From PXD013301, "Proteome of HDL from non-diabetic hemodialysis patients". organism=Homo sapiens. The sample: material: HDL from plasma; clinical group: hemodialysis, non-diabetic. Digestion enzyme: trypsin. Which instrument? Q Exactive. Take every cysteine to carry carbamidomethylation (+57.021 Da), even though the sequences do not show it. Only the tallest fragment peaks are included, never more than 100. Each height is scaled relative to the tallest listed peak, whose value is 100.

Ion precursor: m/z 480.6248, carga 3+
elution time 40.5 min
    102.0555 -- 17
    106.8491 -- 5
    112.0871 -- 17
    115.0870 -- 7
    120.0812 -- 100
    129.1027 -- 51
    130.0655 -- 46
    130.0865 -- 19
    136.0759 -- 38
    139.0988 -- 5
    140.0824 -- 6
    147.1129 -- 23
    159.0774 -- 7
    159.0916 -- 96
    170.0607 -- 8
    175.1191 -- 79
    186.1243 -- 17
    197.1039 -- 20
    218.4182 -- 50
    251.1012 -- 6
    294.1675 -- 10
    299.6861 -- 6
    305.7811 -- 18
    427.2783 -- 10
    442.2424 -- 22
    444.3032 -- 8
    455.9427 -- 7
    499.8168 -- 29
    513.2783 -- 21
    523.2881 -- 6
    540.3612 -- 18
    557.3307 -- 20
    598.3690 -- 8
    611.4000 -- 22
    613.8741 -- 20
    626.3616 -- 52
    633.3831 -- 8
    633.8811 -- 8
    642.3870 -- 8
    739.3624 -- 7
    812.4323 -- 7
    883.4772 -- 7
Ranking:
* GRLDALWALLRR, probability 0.99
PTMs: none
Molecular formula: C65H110N22O15
Calculated mass: 1438.8521 Da
Explained intensity: 50%
Protein: Anthrax toxin receptor 2 (ANTXR2, P58335)
Stretches of unproven order: G1-R2, L10-R11
Fragment ions:
175.1191 y1+
444.3032 y3+
499.8168 y8++
557.3307 y9++
613.8741 y10++
442.2424 b4+
513.2783 b5+
626.3616 b6+
812.4323 b7+
883.4772 b8+
633.3831 b11++
427.2783 y3-NH3+
540.3612 y4-NH3+
611.4000 y5-NH3+
197.1039 b2-NH3+
598.3690 a6+
112.0871 immonium R-NH3
159.0916 immonium W
633.8811 b11++ 13C